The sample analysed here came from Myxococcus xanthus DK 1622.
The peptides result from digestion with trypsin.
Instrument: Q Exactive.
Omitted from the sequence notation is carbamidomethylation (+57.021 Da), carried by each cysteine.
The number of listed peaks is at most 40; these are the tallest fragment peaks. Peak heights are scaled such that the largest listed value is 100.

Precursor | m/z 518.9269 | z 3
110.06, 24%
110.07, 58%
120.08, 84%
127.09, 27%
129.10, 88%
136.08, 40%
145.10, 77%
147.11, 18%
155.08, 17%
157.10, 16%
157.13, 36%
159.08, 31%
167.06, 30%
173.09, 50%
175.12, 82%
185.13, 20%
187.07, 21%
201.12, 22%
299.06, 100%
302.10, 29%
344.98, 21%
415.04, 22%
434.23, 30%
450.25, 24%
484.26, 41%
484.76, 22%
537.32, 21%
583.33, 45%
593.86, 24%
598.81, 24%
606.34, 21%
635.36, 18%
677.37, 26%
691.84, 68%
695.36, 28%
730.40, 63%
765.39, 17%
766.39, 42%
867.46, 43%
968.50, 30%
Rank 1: ATGEDITHFVATHR - firm
Calculated mass: 1553.7587 Da | Backbone bonds with an ion: 8 of 13 | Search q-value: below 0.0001 | Protein: histidine kinase (MXAN_6855, Q1CXA1) | Residues: 418-431
Fragment annotation:
* 110.07 = immonium H
* 120.08 = immonium F
* 145.10 = a2
* 155.08 = b2-H2O
* 159.08 = int. TG
* 173.09 = b2
* 175.12 = y1
* 187.07 = int. GE
* 302.10 = int. GED
* 434.23 = y7^2+
* 484.26 = y4
* 484.76 = y8^2+
* 583.33 = y5
* 598.81 = y10^2+
* 691.84 = y12^2+
* 730.40 = y6
* 867.46 = y7
* 968.50 = y8